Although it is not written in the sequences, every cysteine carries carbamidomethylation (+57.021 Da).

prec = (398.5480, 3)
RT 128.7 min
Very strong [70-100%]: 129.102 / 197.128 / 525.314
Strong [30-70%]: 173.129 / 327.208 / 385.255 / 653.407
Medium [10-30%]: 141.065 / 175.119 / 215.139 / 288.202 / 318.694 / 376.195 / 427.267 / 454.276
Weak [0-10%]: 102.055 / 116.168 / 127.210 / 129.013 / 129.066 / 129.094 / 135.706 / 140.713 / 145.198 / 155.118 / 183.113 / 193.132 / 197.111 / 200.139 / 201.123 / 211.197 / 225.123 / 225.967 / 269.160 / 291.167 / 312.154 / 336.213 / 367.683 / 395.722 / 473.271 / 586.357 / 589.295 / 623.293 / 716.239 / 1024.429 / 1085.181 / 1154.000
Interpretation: ELSLKAS(+79.97)PLR
Conf.: 99%
Calculated monoisotopic mass: 1192.6217 Da
Precursor mass error: +0.4 ppm
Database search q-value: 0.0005
Protein: RNA N(6)-adenosine-methyltransferase METTL16 (METTL16, Q86W50)
Position in protein: 323-332
Order not fixed by the main ion series: E1-L4, A6-S7
Identified fragments: 102.055: a1 | 173.129: int(LS-CO) | 175.119: y1 | 183.113: int(LS-H2O) | 193.132: y3^2 | 200.139: int(KA) | 201.123: int(LS) | 215.139: a2 | 225.123: b2-H2O | 288.202: y2 | 312.154: y5^2 | 327.208: y6-H3PO4^2 | 367.683: y6-NH3^2 | 376.195: y6^2 | 385.255: y3 | 427.267: y8-H3PO4^2 | 454.276: y4-H3PO4 | 525.314: y5-H3PO4 | 623.293: y5 | 653.407: y6-H3PO4

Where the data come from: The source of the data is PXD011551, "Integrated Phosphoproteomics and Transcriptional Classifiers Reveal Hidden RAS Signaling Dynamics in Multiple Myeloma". Sample species: Homo sapiens. The sample: health: multiple myeloma; strain: AMO-1; extract: phosphopeptide enrichment (Fe3+-IMAC). Proteins were subjected to digestion with trypsin. Mass spectrometer: Q Exactive Plus. Fragmentation method: HCD.